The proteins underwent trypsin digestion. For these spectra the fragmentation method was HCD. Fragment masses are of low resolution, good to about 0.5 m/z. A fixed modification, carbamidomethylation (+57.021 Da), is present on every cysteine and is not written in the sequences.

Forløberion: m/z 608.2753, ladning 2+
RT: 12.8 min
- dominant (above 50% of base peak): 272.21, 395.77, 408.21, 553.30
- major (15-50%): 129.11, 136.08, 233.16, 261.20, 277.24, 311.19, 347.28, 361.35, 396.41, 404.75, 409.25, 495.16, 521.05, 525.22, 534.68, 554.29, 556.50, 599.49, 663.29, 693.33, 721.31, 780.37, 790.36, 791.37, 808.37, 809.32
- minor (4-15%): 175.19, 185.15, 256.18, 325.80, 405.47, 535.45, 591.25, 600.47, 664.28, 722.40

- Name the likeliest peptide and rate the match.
  1. RDSGHPASPYE, probability 0.99

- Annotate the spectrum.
  129.11  a(1)
136.08  immonium Y
272.21  b(2)
277.24  b(5)++
311.19  y(2)
325.80  b(6)++
361.35  b(7)++
404.75  b(8)++
408.21  y(3)
409.25  y(3) isotope
495.16  y(4)
525.22  a(5)
553.30  b(5)
554.29  b(5) isotope
599.49  prec-H2O++
663.29  y(6)
664.28  y(6) isotope
693.33  a(7)
721.31  b(7)
722.40  b(7) isotope
780.37  a(8)
790.36  b(8)-H2O
808.37  b(8)
809.32  b(8) isotope

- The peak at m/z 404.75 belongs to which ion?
  The peak at m/z 404.75 belongs to b(8)++, i.e. the first 8 residues (RDSGHPAS), charge 2+.

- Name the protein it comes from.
  Major seminal plasma glycoprotein PSP-I (P35495), residues 114 to 124 (other genes whose proteins hold it: 2).

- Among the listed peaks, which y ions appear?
  y2, y3, y4 and y6.